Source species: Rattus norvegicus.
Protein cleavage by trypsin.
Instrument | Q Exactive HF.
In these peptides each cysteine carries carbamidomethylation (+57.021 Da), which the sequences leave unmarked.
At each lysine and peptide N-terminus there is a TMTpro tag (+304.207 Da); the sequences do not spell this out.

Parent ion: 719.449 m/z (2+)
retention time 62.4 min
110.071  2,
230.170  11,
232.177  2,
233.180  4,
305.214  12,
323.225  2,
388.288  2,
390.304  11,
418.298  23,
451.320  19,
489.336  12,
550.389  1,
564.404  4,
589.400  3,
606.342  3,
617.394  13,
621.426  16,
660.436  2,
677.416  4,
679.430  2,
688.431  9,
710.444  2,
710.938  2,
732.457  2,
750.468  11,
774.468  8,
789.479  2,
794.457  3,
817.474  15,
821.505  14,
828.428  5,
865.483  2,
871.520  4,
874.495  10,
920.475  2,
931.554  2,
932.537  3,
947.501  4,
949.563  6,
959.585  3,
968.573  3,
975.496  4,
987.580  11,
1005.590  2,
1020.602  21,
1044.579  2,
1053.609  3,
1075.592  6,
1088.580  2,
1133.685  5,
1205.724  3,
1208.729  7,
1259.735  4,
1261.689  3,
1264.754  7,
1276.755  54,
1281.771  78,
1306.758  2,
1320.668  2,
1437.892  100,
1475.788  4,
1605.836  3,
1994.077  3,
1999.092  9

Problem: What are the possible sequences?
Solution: IAQAEGLK, probability 99%

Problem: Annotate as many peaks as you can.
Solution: 305.214 is intact tag | 390.304 is a1 | 418.298 is b1 | 451.320 is y1 | 489.336 is b2 | 564.404 is y2 | 589.400 is a3 | 617.394 is b3 | 621.426 is y3 | 660.436 is a4 | 688.431 is b4 | 710.444 is precursor-H2O++ | 710.938 is precursor-NH3++ | 732.457 is y4-H2O | 750.468 is y4 | 789.479 is a5 | 817.474 is b5 | 821.505 is y5 | 874.495 is b6 | 931.554 is y6-H2O | 932.537 is y6-NH3 | 949.563 is y6 | 959.585 is a7 | 987.580 is b7 | 1020.602 is y7 | 1437.892 is precursor

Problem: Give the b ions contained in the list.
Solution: b1, b2, b3, b4, b5, b6 and b7.

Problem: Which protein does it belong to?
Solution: Histidine triad nucleotide binding protein 2 (Hint2, D4AB01), residues 147 to 154.

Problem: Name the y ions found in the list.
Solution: y1, y2, y3, y4, y5, y6 and y7.

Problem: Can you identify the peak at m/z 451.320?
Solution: The peak at m/z 451.320 is assigned to y1, which represents the last residue (K), charge 1+.